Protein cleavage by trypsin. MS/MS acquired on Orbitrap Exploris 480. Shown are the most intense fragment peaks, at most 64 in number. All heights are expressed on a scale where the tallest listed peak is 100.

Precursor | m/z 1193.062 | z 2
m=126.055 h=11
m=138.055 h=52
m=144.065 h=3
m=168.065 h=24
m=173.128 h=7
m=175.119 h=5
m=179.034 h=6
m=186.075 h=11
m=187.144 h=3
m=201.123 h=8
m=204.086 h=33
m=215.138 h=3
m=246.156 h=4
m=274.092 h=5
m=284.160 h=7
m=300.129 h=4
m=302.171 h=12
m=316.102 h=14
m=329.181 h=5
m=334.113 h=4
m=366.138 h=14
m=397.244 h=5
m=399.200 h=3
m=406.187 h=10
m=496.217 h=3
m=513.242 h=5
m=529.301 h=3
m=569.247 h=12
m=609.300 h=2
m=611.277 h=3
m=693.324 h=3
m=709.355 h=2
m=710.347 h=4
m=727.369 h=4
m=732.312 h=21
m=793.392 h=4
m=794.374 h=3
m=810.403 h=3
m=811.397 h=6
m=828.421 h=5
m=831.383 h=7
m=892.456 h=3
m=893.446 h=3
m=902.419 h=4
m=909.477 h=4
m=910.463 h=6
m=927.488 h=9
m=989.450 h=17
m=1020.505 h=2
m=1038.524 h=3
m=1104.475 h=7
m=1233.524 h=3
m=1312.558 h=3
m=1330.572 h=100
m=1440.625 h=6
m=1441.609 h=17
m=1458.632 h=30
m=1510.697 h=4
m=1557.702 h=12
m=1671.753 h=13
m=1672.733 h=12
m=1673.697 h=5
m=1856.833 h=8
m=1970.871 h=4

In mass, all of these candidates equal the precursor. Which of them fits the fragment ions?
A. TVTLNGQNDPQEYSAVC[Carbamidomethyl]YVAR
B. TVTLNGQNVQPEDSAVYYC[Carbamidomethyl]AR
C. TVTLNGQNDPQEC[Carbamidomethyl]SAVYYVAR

Option: B; peptide: TVTLNGQNVQPEDSAVYYC[Carbamidomethyl]AR. The b and y ions that match come to 10 for A, 21 for B and 10 for C.

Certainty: 99%
Identified fragments:
175.12 → y1
246.16 → y2
406.19 → y3
569.25 → y4
732.31 → y5
831.38 → y6
902.42 → y7
989.45 → y8
1104.48 → y9
1233.52 → y10
1330.57 → y11
1458.63 → y12
1557.70 → y13
1671.75 → y14
1856.83 → y16
1970.87 → y17
201.12 → b2
302.17 → b3
529.30 → b5
828.42 → b8
927.49 → b9
1312.56 → y11-H2O
1440.63 → y12-H2O
1441.61 → y12-NH3
284.16 → b3-H2O
397.24 → b4-H2O
810.40 → b8-H2O
811.40 → b8-NH3
909.48 → b9-H2O
910.46 → b9-NH3
1038.52 → b10-NH3
173.13 → a2
187.14 → internal TL-CO
215.14 → internal TL
300.13 → internal NGQ
329.18 → internal TLN
399.20 → internal GQNV